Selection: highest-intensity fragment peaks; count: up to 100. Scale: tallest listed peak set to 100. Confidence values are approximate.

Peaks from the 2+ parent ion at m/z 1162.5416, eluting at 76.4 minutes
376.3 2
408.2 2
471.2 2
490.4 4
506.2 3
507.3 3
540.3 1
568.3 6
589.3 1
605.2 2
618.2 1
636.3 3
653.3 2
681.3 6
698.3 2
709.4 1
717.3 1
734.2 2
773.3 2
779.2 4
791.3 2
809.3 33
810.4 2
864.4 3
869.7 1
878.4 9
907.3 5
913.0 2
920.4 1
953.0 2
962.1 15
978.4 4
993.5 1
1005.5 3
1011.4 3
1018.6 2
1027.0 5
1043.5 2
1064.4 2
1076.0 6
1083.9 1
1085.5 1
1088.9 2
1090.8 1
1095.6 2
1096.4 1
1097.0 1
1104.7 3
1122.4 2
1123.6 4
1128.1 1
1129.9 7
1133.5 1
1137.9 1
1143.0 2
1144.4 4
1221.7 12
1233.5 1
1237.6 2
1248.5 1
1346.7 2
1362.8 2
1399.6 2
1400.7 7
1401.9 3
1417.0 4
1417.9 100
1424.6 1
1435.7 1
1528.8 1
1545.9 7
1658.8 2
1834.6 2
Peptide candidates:
* (+42.01)-MEVS(+79.97)PLQPVNENM(+15.99)QVNK(+229.16) (confident)
Mods: acetylation on the N-terminus, phosphorylation on S4, oxidation on M13 and a TMT 6/10/11-plex tag on K17
Chemical formula: C92[13C]4H160N24[15N]O35PS2
Theoretical neutral mass: 2323.0792 Da
Cleavages seen: 10 of 16
Peak annotations: 376.3 -> y1; 490.4 -> y2; 864.4 -> y5; 978.4 -> y6; 1221.7 -> y8; 1417.9 -> y10; 1545.9 -> y11; 773.3 -> y11^2; 878.4 -> y13^2; 962.1 -> y14^2; 1076.0 -> y16^2; 779.2 -> b6; 907.3 -> b7; 1346.7 -> b11; 1834.6 -> b15; 1400.7 -> y10-NH3; 1027.0 -> y16-H3PO4^2; 471.2 -> b4-H3PO4; 568.3 -> b5-H3PO4; 681.3 -> b6-H3PO4; 809.3 -> b7-H3PO4; 1005.5 -> b9-H3PO4; 1248.5 -> b11-H3PO4; 810.4 -> b7-H3PO4 iso1; 1401.9 -> y10-NH3 iso1

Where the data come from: Source species: Homo sapiens. Recorded for this sample: strain: HEK293T; material: cells; extract: phosphopeptide enrichment (Fe-NTA); fraction: 4. Digestion was done with trypsin. Instrument: Orbitrap Fusion Lumos, CID. Fragment masses are of low resolution, good to about 0.5 m/z.